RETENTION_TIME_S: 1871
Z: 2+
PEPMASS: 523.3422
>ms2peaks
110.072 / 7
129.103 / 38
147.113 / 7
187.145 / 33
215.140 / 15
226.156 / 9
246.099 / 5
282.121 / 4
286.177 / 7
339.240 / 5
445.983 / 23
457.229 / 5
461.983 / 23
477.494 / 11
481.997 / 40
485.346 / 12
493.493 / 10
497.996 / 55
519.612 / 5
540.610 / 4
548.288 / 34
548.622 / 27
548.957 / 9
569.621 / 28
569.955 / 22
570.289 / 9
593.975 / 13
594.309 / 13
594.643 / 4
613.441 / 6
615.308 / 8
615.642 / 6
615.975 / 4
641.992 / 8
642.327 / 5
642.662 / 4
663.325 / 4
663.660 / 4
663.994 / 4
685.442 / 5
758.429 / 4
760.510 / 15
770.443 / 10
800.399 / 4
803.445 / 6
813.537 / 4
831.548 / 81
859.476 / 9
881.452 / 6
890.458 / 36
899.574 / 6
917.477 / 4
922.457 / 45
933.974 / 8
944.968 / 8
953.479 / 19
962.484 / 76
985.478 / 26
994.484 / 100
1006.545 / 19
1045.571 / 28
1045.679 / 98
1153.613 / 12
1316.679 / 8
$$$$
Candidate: TLAFKPIKK
Probability correct: 0.99
Next best: none
Calculated monoisotopic mass: 1044.6696 Da | Error: +0.3 ppm | Bonds covered: 5 of 8 | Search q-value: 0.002 | Protein: DNA topoisomerase 2-alpha (TOP2A, P11388) | Protein positions: 1279-1287 | Taxon: Homo sapiens | Neutral mass: 1044.670 Da | Order taken from the database: T1-L2, P6-K8
Labelled peaks: 1045.679 -> parent, 831.548 -> y7, 129.103 -> y1-H2O, 187.145 -> a2, 215.140 -> b2, 760.510 -> y6, 485.346 -> y4, 286.177 -> b3, 147.113 -> y1, 899.574 -> b8, 613.441 -> y5

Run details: The sample was sourced from Homo sapiens. Experimental condition: strain: ECN90 beta-cell line; material: pancreatic beta cells; treatment: interferon-alpha; fraction: odd HPLC fractions pool. The peptides were measured without protease digestion. Instrument: Q Exactive HF.